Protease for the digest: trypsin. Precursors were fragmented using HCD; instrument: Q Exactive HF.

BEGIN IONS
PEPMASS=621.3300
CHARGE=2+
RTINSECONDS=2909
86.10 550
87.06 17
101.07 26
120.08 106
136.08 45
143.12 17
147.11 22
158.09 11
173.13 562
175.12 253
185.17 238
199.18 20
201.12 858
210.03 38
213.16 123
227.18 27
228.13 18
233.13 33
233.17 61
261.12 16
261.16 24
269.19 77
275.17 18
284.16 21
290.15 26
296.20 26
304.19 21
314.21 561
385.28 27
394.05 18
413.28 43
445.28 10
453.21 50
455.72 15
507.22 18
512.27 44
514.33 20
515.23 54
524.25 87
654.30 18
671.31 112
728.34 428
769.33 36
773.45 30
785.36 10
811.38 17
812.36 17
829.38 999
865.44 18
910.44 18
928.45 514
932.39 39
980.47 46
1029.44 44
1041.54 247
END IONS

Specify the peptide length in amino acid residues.
Residue count: 11.

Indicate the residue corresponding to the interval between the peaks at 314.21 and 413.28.
The spacing of 99.07 matches valine (V), whose residue mass is 99.07.

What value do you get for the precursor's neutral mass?
1240.645 Da, obtained as 2 × (m/z − 1.00728).

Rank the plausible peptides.
1) SLLVTGFAYDR (99%)

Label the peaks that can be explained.
y1 175.12
y2 290.15
y3 453.21
y4 524.25
y5 671.31
y6 728.34
y7 829.38
y8 928.45
y9 1041.54
b2 201.12
b3 314.21
b4 413.28
b5 514.33
y1-NH3 158.09
y4-NH3 507.22
y7-H2O 811.38
y7-NH3 812.36
y8-H2O 910.44
y8-H2O 2+ 455.72
y9-H2O 2+ 512.27
b3-H2O 296.20
a2 173.13
a4 385.28
int. LV-CO 185.17
int. LL-CO 199.18
int. LV 213.16
int. LL 227.18
imm(L/I) 86.10
imm(F) 120.08
imm(Y) 136.08